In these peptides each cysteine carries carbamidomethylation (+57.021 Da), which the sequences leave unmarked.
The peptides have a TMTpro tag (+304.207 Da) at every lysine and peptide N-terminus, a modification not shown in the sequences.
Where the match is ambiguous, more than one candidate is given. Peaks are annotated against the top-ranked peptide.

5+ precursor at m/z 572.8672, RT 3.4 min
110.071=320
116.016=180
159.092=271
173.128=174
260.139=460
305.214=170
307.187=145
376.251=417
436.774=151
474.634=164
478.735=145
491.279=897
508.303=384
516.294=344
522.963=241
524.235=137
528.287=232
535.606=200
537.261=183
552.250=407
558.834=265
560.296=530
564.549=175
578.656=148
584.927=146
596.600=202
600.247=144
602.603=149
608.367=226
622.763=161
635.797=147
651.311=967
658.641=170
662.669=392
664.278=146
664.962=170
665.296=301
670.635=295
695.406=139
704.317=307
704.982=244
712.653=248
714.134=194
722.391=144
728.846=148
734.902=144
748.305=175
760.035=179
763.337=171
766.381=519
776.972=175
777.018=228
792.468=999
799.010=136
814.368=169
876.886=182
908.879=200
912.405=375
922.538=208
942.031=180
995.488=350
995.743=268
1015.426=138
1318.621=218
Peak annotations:
y4	516.29
y6 +YS	766.38
y8 +TQ	995.49
y10 +WH	1318.62
y13^2+ +CHH	876.89
y13^3+	584.93
y14^2+ +A	912.41
y15^3+ +W	670.64
y16^3+ +T	704.32
b1 +A	376.25
b2 +D	491.28
b3 +C	651.31
immonium H	110.07
immonium W	159.09
whole tag	305.21
Call: ADCVTWACHHWHTQYSNNIR, high
Molecular formula: C118[13C]7H179N37[15N]2O35S2
Intensity explained: 34%
Organism: Homo sapiens
Cleavage: one end was not made by the enzyme
Order taken from the database: C8-H10, W11-H12, T13-Q14, Y15-S16, N17-R20

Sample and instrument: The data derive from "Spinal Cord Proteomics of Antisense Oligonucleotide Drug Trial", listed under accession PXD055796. The sample material stems from Homo sapiens. Cleaved with trypsin. The instrument in this experiment was Orbitrap Astral; ions were fragmented by HCD.